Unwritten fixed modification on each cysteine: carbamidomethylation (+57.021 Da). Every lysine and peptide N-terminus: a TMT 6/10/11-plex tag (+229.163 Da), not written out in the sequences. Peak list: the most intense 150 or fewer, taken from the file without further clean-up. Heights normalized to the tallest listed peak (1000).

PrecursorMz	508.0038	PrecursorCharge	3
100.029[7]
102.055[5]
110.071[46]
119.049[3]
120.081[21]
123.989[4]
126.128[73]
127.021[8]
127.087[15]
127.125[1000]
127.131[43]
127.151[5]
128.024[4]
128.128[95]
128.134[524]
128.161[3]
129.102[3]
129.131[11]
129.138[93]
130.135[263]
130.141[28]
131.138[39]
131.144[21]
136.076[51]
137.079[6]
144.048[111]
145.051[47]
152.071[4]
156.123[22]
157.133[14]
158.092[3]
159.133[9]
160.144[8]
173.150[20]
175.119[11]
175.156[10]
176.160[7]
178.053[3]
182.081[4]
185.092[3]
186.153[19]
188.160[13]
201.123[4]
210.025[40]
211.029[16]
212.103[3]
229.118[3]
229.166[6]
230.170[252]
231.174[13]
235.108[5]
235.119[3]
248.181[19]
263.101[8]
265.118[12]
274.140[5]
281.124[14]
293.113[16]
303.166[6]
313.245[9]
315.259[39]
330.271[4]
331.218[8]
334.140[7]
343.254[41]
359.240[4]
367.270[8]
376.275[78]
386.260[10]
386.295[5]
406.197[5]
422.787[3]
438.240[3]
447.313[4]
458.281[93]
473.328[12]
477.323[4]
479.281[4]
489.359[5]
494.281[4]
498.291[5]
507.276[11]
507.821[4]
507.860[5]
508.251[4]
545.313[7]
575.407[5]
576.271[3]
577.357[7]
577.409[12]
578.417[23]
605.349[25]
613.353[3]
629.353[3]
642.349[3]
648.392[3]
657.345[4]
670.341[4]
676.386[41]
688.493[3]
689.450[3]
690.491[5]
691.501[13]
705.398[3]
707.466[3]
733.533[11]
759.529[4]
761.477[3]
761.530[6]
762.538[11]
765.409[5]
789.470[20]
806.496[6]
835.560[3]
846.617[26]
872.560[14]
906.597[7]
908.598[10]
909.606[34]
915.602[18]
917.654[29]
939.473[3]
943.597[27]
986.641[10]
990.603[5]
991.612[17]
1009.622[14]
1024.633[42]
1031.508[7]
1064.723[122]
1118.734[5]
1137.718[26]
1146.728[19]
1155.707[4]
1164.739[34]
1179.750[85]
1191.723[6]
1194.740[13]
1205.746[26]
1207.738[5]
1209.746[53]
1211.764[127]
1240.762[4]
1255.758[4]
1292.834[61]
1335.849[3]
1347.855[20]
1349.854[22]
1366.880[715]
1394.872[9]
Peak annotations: imm(F) = 120.081, tag reporter = 126.128, tag reporter = 127.125, tag reporter = 127.131, tag reporter = 128.128, tag reporter = 128.134, tag reporter = 129.131, tag reporter = 129.138, tag reporter = 130.135, tag reporter = 130.141, tag reporter = 131.138, tag reporter = 131.144, whole tag = 230.170, whole tag+i = 231.174, a1 = 315.259, int. DFA = 334.140, b1 = 343.254, y2²⁺ = 367.270, y1 = 376.275, b2 = 458.281, a3 = 577.357, b3 = 605.349, a4 = 648.392, b4 = 676.386, int. FALK = 689.450, y2 = 733.533, a5 = 761.477, b5 = 789.470, y3 = 846.617, y4 = 917.654, y5 = 1064.723, a6 = 1118.734, b6 = 1146.728, y6 = 1179.750
Proposed peptide: IDFALKK
Match confidence: 99%
Theoretical neutral mass: 1520.9899 Da
Precursor error: -0.2 ppm
Share of listed intensity explained: 59%
Bonds covered: 6 of 6
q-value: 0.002
Species: Homo sapiens
Observed mass: 1520.990 Da

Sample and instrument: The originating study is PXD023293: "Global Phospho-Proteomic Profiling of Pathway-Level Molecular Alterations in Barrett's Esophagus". Sampled organism(s): Homo sapiens. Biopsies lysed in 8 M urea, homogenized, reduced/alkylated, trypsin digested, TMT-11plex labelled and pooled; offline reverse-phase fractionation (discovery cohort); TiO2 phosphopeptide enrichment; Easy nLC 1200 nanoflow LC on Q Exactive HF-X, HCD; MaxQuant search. Sample conditions: material: esophageal biopsy; multiplexed: Barrett's esophagus, paired adjacent normal and non-Barrett's control biopsies. Protein digestion was performed with trypsin. Spectra were acquired on Q Exactive HF-X. The peak lists were processed by MaxQuant, which moves fragments of known charge to their 1+ m/z.